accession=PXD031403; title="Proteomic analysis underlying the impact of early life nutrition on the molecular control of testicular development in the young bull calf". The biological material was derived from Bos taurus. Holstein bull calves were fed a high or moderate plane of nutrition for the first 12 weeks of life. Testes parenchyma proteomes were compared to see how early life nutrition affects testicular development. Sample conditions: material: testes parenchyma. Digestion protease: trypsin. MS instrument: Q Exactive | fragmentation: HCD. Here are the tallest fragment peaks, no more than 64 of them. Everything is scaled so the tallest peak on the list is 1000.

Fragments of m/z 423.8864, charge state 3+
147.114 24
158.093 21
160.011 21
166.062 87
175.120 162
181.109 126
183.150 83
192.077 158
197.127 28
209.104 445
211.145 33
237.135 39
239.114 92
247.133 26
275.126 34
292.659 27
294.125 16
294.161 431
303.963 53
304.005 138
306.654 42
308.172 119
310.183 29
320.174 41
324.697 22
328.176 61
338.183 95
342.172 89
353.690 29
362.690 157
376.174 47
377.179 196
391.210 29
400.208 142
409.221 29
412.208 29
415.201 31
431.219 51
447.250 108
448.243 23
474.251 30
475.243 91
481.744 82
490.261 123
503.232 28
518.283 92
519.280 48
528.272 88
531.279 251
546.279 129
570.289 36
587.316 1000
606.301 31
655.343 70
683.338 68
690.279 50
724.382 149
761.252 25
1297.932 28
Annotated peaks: 175.120 (y(1)), 377.179 (y(3)), 490.261 (y(4)), 587.316 (y(5)), 294.161 (y(5)^2), 724.382 (y(6)), 362.690 (y(6)^2), 431.219 (y(7)^2), 481.744 (y(8)^2), 531.279 (y(9)^2), 400.208 (y(10)^3), 209.104 (b(2)), 308.172 (b(3)), 409.221 (b(4)), 546.279 (b(5)), 683.338 (b(6)), 342.172 (b(6)^2), 158.093 (y(1)-NH3), 570.289 (y(5)-NH3), 353.690 (y(6)-H2O^2), 391.210 (b(4)-H2O), 528.272 (b(5)-H2O), 181.109 (a(2)), 518.283 (a(5)), 655.343 (a(6)), 183.150 (int(PI-CO)), 211.145 (int(PI)), 237.135 (int(HV)), 239.114 (int(TH)), 275.126 (int(HH)), 320.174 (int(HVT-H2O)), 338.183 (int(HVT)), 376.174 (int(THH)), 475.243 (int(HVTH))
Best hit: AHVTHHPISDR
Match probability: 0.50
Lower-ranked matches: AHVTHHPLSDR, probability 0.50
Leucine and isoleucine cannot be told apart here.
Neutral mass: 1268.637 Da